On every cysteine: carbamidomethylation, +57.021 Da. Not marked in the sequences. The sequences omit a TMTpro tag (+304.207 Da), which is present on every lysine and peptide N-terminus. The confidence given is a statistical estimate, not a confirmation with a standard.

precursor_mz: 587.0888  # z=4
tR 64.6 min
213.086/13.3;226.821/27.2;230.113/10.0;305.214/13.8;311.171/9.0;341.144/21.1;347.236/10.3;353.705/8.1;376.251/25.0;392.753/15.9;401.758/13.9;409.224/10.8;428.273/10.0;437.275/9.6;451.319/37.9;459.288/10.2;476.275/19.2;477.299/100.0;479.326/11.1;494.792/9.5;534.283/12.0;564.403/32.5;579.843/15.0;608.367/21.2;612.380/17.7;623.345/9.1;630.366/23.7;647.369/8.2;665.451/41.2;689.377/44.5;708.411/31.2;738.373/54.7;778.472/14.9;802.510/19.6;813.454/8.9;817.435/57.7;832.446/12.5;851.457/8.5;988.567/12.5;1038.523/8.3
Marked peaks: y1 +K 451.32, y2 +L 564.40, y3 +T 665.45, y4 +H 802.51, y4^2+ 401.76, y5^2+ +A 437.28, y6 +D 988.57, y6^2+ 494.79, y8^2+ +AV 579.84, y9^2+ +T 630.37, y11^2+ +GV 708.41, b1 +A 376.25, b2 +T 477.30, b4 +PD 689.38, b5 +Q 817.44, y4-18^2+ 392.75, y5-18^2+ 428.27, b2-18 459.29, int PD 213.09, int PDQ 341.14, intact tag 305.21
Interpretation: ATPDQLGVTAVDAHTLK
Match probability: 0.99
Calculated mass: 2344.3248 Da; Intensity explained: 66%; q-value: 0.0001; Measured neutral mass: 2344.326 Da

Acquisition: enzyme=trypsin. Source instrument: Orbitrap Fusion Lumos.